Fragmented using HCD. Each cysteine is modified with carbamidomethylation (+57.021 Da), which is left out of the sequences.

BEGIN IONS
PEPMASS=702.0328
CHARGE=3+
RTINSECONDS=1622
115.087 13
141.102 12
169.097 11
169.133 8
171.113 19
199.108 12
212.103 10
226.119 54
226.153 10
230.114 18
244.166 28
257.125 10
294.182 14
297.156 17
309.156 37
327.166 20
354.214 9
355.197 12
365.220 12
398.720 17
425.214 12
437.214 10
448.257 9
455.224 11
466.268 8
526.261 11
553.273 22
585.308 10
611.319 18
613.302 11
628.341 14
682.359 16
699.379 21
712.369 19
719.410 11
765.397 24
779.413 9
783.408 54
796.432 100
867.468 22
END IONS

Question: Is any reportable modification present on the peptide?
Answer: Yes. Reportable: oxidation on M6.

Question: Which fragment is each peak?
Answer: [(141.10, "int. AP-CO"), (169.10, "int. AP"), (171.11, "a2"), (199.11, "b2"), (212.10, "int. QT-H2O"), (226.12, "int. PQ"), (230.11, "int. QT"), (244.17, "y2"), (257.13, "int. QQ"), (294.18, "int. PPV"), (297.16, "int. APQ"), (309.16, "int. PQT-H2O"), (327.17, "int. PQT"), (354.21, "y3-H2O"), (355.20, "y3-NH3"), (365.22, "int. PPVA"), (398.72, "y7++"), (425.21, "int. PAQQ"), (448.26, "b5-H2O"), (455.22, "int. PQTQ"), (466.27, "b5"), (526.26, "int. PQTQA"), (553.27, "int. PAQQQ"), (585.31, "a6"), (611.32, "y5-NH3"), (613.30, "b6"), (628.34, "y5"), (682.36, "y6-NH3"), (699.38, "y6"), (712.37, "b7"), (719.41, "b8-CH4SO"), (765.40, "b8-H2O"), (779.41, "y7-NH3"), (783.41, "b8"), (796.43, "y7"), (867.47, "y8")]

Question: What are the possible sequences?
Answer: TPPVAM(ox)VAPQTQAPAQQQPK
Est. probability: 99%

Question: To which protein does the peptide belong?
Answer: Negative elongation factor A (NELFA, Q9H3P2), residues 409 to 428.

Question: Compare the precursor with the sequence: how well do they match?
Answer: -0.8 ppm, based on a calculated m/z of 702.0334.

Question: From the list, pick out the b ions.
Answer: b2, b5, b6, b7 and b8.

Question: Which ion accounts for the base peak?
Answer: Ion: y7. m/z: 796.432. Corresponds to the last 7 residues (PAQQQPK), charge 1+.